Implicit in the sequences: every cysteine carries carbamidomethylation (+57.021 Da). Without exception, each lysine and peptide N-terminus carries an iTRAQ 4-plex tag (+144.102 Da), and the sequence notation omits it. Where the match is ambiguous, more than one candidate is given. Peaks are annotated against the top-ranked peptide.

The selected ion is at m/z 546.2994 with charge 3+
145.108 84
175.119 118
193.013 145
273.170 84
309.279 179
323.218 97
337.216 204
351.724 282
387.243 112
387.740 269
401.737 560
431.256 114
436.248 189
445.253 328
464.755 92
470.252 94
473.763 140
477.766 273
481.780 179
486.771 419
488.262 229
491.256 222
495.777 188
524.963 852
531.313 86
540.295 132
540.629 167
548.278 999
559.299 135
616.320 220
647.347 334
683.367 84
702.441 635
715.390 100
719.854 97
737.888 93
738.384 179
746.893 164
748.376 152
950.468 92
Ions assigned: {"y1": 175.119, "y5": 491.256, "y6": 548.278, "y7": 647.347, "b1": 273.170, "b3^2": 337.216, "b4^2": 401.737, "b5^2": 445.253, "b6^2": 495.777, "b5-18^2": 436.248, "b6-18^2": 486.771, "precursor-18^3": 540.295, "precursor-17^3": 540.629, "intact tag": 145.108}
Best match: QKQESTVGGGTTR, high
Mods: only the fixed ones | Chemical formula: C61[13C]6H117N21[15N]2O24 | Error: -1.2 ppm | Share of listed intensity explained: 44% | Bonds covered: 8 of 12 | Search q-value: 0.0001 | Protein: Collagen alpha-1(XIV) chain (COL14A1, Q05707) | Protein positions: 959-971 | Species: Homo sapiens | Precursor neutral mass: 1635.876 Da

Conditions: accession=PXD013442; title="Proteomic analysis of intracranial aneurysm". Biological source: Homo sapiens. The study examines the proteomic basis of intracranial aneurysm formation, rupture and subsequent cerebral vasospasm. Pooled brain vessel tissue and serum from three patient subgroups with intracranial aneurysm and a control group without cerebrovascular disorder were compared by iTRAQ labelling, with each run holding all four groups. Recorded for this sample: material: brain vessel tissue; groups in itraq mix: control and three intracranial aneurysm subgroups (pooled). The protease here was trypsin. Acquired on LTQ Orbitrap with HCD.